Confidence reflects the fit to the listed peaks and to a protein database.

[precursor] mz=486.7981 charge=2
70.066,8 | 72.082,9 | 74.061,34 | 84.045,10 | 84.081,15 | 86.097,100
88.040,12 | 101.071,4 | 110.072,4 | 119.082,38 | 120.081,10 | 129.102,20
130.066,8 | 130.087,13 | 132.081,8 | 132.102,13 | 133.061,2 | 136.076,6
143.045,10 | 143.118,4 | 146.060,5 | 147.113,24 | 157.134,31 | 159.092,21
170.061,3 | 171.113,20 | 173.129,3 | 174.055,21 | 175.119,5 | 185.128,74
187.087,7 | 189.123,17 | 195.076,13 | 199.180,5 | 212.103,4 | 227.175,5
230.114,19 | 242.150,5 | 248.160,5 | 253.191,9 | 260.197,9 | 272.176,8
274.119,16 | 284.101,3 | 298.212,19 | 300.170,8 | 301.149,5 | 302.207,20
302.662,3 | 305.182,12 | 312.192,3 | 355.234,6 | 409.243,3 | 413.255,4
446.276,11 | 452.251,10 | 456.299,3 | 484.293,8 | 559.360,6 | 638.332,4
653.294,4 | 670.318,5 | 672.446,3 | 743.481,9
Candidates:
#1 TQALLWIK: 99%
Chemical formula: C47H77N11O11 | Calculated mass: 971.5804 Da | Mass error: +1.3 ppm | Share of listed intensity explained: 42% | Source protein: Solute carrier family 43 (EmuJ_000763900, A0A068YCZ1) | Protein's organism: Echinococcus multilocularis | Neutral mass: 971.582 Da | Residues the ladder does not order: T1-Q2
Peak annotations: a1 74.06 | Imm-Q-NH3 84.05 | Imm-K-NH3 84.08 | Imm-L/I 86.10 | Imm-Q 101.07 | y1-H2O 129.10 | y1-NH3 130.09 | y1 147.11 | Imm-W 159.09 | b2-H2O 212.10 | b2 230.11 | y2 260.20 | int(ALL) 298.21 | b3 301.15 | int(LLW) 413.26 | y3 446.28 | int(ALLW) 484.29 | y4 559.36 | y5 672.45 | y6 743.48

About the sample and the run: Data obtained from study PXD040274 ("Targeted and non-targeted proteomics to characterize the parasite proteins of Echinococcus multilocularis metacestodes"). The origin of the sample is Echinococcus multilocularis. Recorded for this sample: material: metacestode vesicle tissue; method: nanoLC C18, Q Exactive, data-dependent label-free. enzyme=trypsin. MS/MS fragmentation: HCD.